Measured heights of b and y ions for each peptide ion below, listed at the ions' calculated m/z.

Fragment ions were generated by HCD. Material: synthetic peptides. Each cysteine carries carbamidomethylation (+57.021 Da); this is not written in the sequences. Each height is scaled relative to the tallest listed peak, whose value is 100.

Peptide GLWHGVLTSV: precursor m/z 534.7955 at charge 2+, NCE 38
118.086 60 y1
171.113 4 b2
205.118 100 y2
276.140 7 b5^2
306.166 6 y3
357.192 2 b3
494.251 22 b4
551.273 55 b5
650.341 81 b6
763.425 29 b7
864.473 4 b8
951.505 2 b9

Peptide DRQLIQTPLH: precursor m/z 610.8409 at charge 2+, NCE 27
156.077 100 y1
269.161 5 y2
272.135 3 b2
366.214 43 y3
377.714 1 b6^2
400.194 1 b3
428.238 5 b7^2
467.261 13 y4
476.764 2 b8^2
513.278 4 b4
533.306 1 b9^2
553.327 39 y9^2
595.320 7 y5
626.362 14 b5
708.404 4 y6
754.421 13 b6
821.488 1 y7
855.468 31 b7
949.547 2 y8
1065.605 50 b9

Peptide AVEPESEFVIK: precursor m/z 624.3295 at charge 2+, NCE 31
147.113 19 y1
171.113 79 b2
260.197 16 y2
300.155 11 b3
359.265 6 y3
474.755 58 y8^2
506.334 17 y4
635.376 1 y5
722.408 8 y6
742.325 1 b7
851.451 17 y7
948.504 100 y8
1077.546 9 y9

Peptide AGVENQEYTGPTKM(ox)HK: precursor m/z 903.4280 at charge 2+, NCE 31
147.113 20 y1
228.134 41 b3
284.172 38 y2
357.177 27 b4
431.207 44 y3
471.220 33 b5
599.278 28 b6
757.403 40 y6
789.865 56 y13^2
814.424 65 y7
830.375 20 b15^2
839.399 100 y14^2
915.472 72 y8
1078.535 77 y9
1207.578 65 y10

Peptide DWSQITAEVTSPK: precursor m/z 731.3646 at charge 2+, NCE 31
147.113 8 y1
244.166 18 y2
302.114 55 b2
331.198 16 y3
389.146 8 b3
432.245 14 y4
517.204 8 b4
531.314 12 y5
630.288 7 b5
660.356 14 y6
731.393 89 y7
832.441 100 y8
945.525 52 y9
1073.584 16 y10
1160.616 46 y11

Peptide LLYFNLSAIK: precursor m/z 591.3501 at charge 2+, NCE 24
147.113 3 y1
227.175 43 b2
260.197 2 y2
331.234 2 y3
390.239 7 b3
396.734 1 y7^2
418.266 5 y4
478.266 18 y8^2
531.350 3 y5
534.808 4 y9^2
537.307 1 b4
645.393 14 y6
651.350 1 b5
764.434 1 b6
792.461 32 y7
851.466 1 b7
922.503 1 b8
955.525 100 y8
1035.587 1 b9
1068.609 9 y9

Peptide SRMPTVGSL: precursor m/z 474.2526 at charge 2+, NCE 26
132.102 55 y1
219.134 53 y2
244.140 5 b2
276.155 21 y3
287.144 2 b5^2
336.679 3 b6^2
365.189 8 b7^2
375.181 10 b3
375.224 4 y4
408.705 14 b8^2
472.234 2 b4
476.271 1 y5
573.281 35 b5
672.350 100 b6
704.365 4 y7
729.371 81 b7
816.403 67 b8